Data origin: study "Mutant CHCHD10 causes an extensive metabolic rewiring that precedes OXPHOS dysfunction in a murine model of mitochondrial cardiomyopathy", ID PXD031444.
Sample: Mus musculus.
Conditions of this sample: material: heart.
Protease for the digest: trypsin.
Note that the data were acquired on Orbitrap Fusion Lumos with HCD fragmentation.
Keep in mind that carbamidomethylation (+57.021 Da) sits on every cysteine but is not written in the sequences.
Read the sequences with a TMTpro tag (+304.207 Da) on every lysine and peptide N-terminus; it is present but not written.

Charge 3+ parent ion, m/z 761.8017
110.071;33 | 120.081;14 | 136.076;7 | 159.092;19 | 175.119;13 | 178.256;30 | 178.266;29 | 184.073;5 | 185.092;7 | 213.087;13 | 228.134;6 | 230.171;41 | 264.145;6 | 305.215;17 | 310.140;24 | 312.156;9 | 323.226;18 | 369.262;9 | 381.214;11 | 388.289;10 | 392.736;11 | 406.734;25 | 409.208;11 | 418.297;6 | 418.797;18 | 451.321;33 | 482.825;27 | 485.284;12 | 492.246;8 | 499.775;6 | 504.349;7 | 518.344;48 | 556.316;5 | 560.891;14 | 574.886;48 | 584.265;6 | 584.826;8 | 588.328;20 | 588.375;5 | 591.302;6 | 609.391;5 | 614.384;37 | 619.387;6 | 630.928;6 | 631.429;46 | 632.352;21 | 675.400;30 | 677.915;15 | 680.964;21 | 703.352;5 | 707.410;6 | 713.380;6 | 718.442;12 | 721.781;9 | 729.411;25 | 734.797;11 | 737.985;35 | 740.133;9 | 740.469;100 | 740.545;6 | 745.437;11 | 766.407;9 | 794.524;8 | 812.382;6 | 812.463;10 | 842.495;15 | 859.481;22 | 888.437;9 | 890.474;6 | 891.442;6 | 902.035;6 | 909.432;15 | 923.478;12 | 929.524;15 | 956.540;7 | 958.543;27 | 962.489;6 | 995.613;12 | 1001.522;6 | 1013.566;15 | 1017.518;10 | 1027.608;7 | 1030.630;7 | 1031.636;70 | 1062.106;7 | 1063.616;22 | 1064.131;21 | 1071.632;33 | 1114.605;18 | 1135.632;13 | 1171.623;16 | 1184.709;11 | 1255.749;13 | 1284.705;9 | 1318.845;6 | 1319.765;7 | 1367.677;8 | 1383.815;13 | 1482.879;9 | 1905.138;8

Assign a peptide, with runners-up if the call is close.
KVQAILVNIFGGIM(+15.99)R
Estimated probability: 99%
Lower-ranked matches: none found

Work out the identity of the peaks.
- 740.469: precursor-CH4SO+++
- 574.886: b5++
- 518.344: b4++
- 631.429: b6++
- 737.985: b8++
- 1071.632: y10-CH4SO
- 482.825: b3++
- 958.543: y9-CH4SO
- 859.481: y8-CH4SO
- 632.352: y6-CH4SO
- 680.964: b7++
- 418.797: b2++
- 305.215: whole tag
- 120.081: immonium F
- 175.119: y1
- 1255.749: y12-CH4SO
- 1383.815: y13-CH4SO
- 1135.632: y10
- 485.284: y5-CH4SO
- 923.478: y8
- 1184.709: y11-CH4SO
- 745.437: y7-CH4SO
- 369.262: b1++
- 1482.879: y14-CH4SO
- 794.524: b9++
- 228.134: int. GGI